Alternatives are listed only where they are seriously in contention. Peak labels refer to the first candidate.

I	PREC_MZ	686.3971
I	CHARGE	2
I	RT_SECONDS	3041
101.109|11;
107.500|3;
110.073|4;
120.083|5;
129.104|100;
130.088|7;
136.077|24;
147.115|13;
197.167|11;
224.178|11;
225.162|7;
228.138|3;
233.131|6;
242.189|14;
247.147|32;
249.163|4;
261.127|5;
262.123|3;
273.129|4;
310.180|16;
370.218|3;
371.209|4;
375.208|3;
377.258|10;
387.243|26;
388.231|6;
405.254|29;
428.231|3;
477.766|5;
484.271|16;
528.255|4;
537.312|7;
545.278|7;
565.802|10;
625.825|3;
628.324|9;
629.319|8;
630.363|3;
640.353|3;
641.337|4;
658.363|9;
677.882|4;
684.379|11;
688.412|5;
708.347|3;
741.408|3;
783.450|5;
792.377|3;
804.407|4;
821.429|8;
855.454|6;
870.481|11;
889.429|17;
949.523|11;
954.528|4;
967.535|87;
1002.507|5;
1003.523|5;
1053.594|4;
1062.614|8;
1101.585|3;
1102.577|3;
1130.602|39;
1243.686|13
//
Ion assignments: 147.115 y1 +K | 310.180 y2 +Y | 537.312 y4 +NL | 684.379 y5 +F | 783.450 y6 +V | 870.481 y7 +S | 967.535 y8 +P | 484.271 y8^2 | 1130.602 y9 +Y | 565.802 y9^2 | 1243.686 y10 +L | 242.189 b2 +KL | 405.254 b3 +Y | 688.412 b6 +PSV | 949.523 b8 +FN | 1062.614 b9 +L | 129.104 y1-H2O | 130.088 y1-NH3 | 224.178 b2-H2O | 225.162 b2-NH3 | 387.243 b3-H2O | 388.231 b3-NH3 | 101.109 a1 | 377.258 a3 | 677.882 precursor-NH3^2 | 228.138 internal NL | 233.131 internal YP-CO | 247.147 internal VF | 261.127 internal YP | 262.123 internal FN | 375.208 internal FNL | 545.278 internal PSVFN | 658.363 internal PSVFNL | 120.083 Imm-F | 136.077 Imm-Y
Hits:
1) KLYPSVFNLYK	0.99
Theoretical neutral mass: 1370.7598 Da; Precursor mass error: +14.4 ppm; Backbone bonds with an ion: 10 of 10; Measured neutral mass: 1370.780 Da; Order not shown by the fragments: none

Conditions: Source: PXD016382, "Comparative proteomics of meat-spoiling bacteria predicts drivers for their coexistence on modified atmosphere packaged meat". The sample: material: bacterial cells; medium: meat simulation medium; time: exponential growth phase. Digestion enzyme: trypsin. Spectra were acquired by HCD fragmentation; the instrument was Q Exactive HF-X.